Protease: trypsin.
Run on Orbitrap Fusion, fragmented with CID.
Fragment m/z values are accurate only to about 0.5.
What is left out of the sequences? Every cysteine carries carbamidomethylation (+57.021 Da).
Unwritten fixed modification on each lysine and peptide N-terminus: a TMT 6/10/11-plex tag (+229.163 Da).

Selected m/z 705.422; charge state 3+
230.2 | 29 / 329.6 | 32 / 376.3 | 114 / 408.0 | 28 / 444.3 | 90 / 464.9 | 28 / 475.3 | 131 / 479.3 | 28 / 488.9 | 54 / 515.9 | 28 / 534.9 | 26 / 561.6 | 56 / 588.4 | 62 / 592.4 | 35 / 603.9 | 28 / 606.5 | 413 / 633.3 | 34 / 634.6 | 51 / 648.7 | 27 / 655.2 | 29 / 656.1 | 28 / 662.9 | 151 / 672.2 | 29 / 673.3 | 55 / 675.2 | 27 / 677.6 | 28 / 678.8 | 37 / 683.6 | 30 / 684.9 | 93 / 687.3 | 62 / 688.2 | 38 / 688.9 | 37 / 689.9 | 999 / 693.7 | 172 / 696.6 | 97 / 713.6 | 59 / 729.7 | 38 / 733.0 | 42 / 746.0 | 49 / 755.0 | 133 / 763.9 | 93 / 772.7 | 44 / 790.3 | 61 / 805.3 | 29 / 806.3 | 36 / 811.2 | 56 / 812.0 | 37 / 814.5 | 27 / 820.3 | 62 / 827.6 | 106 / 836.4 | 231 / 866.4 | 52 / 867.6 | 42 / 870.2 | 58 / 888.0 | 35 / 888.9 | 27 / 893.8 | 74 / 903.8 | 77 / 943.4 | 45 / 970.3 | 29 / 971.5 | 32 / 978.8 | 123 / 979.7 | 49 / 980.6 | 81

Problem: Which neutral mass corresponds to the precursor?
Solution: 2113.244 Da, obtained as 3 × (m/z − 1.00728).

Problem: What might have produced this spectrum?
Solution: KVYSCDLTTLVK
Match probability: 99%
Next best: none

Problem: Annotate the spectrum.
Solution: y1+ +K at 376.3; y2+ +V at 475.3; y3+ +L at 588.4; y4+ +T at 689.9; y6+ +LT at 903.8; b6++ at 606.5; b7++ +L at 662.9; b8++ +T at 713.6; b9++ +T at 763.9; b11++ +LV at 870.2; b9-H2O++ at 755.0

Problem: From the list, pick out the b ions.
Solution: b6, b7, b8, b9 and b11.

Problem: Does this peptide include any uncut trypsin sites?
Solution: 1 missed: after K1.

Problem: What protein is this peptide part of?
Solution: N-chimaerin (CHN1, P15882), residues 264 to 275.

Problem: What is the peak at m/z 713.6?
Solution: m/z 713.6 represents b8++, namely the first 8 residues (KVYSCDLT), charge 2+.